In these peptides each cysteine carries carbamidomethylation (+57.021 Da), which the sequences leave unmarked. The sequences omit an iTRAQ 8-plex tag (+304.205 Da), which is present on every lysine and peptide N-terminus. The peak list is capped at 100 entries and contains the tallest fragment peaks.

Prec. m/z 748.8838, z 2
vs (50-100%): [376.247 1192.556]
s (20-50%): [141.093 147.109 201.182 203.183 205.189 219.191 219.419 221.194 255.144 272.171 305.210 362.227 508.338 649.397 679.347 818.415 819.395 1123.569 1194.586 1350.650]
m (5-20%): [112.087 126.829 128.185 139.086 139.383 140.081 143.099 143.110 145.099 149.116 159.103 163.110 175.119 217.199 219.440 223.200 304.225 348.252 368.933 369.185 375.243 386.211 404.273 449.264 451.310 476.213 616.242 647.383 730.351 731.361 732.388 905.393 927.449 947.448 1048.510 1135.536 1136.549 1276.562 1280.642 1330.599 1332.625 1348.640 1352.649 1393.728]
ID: GSTEAPYTNPR
Chance of being right: 99%
PTMs: only the fixed ones
Chemical formula: C57[13C]7H101N18[15N]O22
Precursor mass error: -2.9 ppm
Matched intensity: 24%
Cleavages seen: 7 of 10
Precursor neutral mass: 1495.753 Da
Termini: one end was not made by the enzyme
Order taken from the database: A5-T8
Peak assignments: 255.14 [y2-NH3], 679.35 [b4], 272.17 [y2], 818.42 [y7], 305.21 [tag ion], 362.23 [b1], 1136.55 [y10 isotope], 1135.54 [y10], 175.12 [y1], 369.19 [y3-NH3], 449.26 [b2], 730.35 [y6-NH3], 732.39 [b5-H2O], 947.45 [y8], 1048.51 [y9], 386.21 [y3], 112.09 [imm R-NH3]

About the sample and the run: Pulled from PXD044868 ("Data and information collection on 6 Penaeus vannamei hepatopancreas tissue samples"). The sample was obtained from Penaeus vannamei. Sample details: material: hepatopancreas; treatment: white spot syndrome virus infection; time: 12 h post infection. The protease here was trypsin. The instrument in this experiment was Q Exactive HF.